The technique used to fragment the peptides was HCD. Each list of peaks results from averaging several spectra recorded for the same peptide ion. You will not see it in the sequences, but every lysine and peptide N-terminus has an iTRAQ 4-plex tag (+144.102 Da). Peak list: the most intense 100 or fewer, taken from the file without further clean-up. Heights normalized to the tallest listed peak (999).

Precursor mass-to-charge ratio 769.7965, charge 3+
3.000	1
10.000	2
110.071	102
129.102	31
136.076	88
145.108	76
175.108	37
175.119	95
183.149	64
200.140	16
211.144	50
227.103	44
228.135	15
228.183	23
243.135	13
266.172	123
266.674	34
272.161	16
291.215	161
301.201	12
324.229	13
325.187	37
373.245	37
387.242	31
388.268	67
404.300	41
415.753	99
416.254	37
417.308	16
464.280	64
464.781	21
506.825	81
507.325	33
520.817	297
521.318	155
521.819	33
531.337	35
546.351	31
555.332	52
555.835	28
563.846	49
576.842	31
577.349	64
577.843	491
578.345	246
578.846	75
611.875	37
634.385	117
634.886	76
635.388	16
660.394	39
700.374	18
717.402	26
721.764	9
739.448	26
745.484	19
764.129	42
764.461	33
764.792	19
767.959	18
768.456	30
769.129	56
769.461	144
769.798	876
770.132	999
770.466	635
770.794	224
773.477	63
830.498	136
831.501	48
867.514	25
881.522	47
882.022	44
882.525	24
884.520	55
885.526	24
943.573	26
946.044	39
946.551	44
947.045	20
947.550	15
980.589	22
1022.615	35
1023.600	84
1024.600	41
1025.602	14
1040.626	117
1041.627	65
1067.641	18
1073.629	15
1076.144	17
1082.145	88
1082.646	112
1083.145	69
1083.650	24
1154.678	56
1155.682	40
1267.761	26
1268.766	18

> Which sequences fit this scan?
KEGGLGPLNIPLLADVTRR
Assignment confidence: 99%

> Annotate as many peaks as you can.
- 175.119: y1 +R
- 531.337: y4 +VTR
- 266.172: y4²⁺
- 717.402: y6 +AD
- 943.573: y8 +LL
- 767.959: y14²⁺
- 881.522: y17²⁺ +GGL
- 946.044: y18²⁺ +E
- 417.308: b1 +K
- 546.351: b2 +E
- 660.394: b4 +GG
- 773.477: b5 +L
- 387.242: b5²⁺
- 830.498: b6 +G
- 415.753: b6²⁺
- 464.280: b7²⁺ +P
- 1040.626: b8 +L
- 520.817: b8²⁺
- 1154.678: b9 +N
- 577.843: b9²⁺
- 1267.761: b10 +I
- 634.385: b10²⁺
- 739.448: b12²⁺ +PL
- 700.374: y6-NH3
- 1023.600: b8-NH3
- 745.484: a5
- 764.129: parent-NH3³⁺
- 769.798: parent³⁺
- 183.149: internal-PL-CO
- 200.140: internal-LN-CO
- 211.144: internal-PL
- 228.135: internal-LN
- 324.229: internal-IPL
- 325.187: internal-PLN
- 145.108: intact tag
- 266.674: y4²⁺ M+1
- 416.254: b6²⁺ M+1
- 464.781: b7²⁺ M+1
- 521.318: b8²⁺ M+1
- 521.819: b8²⁺ M+2
- 578.345: b9²⁺ M+1
- 578.846: b9²⁺ M+2
- 634.886: b10²⁺ M+1
- 635.388: b10²⁺ M+2
- 764.461: parent-NH3³⁺ M+1
- 764.792: parent-NH3³⁺ M+2
- 768.456: y14²⁺ M+1
- 770.132: parent³⁺ M+1
- 770.466: parent³⁺ M+2
- 770.794: parent³⁺ M+3
- 831.501: b6 M+1
- 882.022: y17²⁺ M+1
- 882.525: y17²⁺ M+2
- 946.551: y18²⁺ M+1
- 947.045: y18²⁺ M+2
- 947.550: y18²⁺ M+3
- 1024.600: b8-NH3 M+1
- 1025.602: b8-NH3 M+2
- 1041.627: b8 M+1
- 1155.682: b9 M+1
- 1268.766: b10 M+1

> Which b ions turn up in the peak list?
b1, b2, b4, b5, b6, b7, b8, b9, b10 and b12.

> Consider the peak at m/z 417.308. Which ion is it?
Peak m/z 417.308 -> b1: the first residue (K), charge 1+.

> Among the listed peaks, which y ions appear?
y1, y4, y6, y8, y14, y17 and y18.